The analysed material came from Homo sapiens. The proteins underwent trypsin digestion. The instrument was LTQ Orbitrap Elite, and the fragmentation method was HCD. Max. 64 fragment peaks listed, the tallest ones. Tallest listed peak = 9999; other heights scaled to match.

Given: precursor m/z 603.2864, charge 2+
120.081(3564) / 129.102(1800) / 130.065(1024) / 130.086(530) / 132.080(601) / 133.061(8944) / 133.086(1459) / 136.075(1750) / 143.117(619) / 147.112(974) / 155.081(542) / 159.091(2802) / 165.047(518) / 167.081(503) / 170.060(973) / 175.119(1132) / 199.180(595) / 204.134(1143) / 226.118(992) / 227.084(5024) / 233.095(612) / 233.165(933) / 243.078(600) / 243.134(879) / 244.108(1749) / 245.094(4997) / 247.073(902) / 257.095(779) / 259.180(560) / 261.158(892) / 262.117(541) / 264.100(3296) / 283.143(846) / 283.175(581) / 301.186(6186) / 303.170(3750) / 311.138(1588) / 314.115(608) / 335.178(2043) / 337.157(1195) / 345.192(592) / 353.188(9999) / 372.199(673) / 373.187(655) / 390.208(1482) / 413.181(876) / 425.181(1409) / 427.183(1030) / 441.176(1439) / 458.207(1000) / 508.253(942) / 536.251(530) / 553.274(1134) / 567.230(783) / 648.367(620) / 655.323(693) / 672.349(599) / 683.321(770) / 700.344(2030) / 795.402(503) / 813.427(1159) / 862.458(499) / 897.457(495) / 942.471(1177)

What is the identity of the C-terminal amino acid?
Asparagine (N)

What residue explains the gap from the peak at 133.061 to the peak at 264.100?
For a gap of 131.039, the match is methionine (M), with residue mass 131.040.

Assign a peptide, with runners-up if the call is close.
KNFYFLEMN, 0.99

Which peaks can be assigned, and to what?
{"y1": 133.061, "immonium F": 120.081, "y2": 264.100, "b5": 700.344, "immonium Y": 136.075, "int NFY": 425.181, "b7": 942.471, "b6": 813.427, "b4": 553.274, "int FYF": 458.207, "b2-NH3": 226.118, "y2-NH3": 247.073, "b5-NH3": 683.321, "b3-H2O": 372.199, "b3-NH3": 373.187, "a5": 672.349, "b4-NH3": 536.251}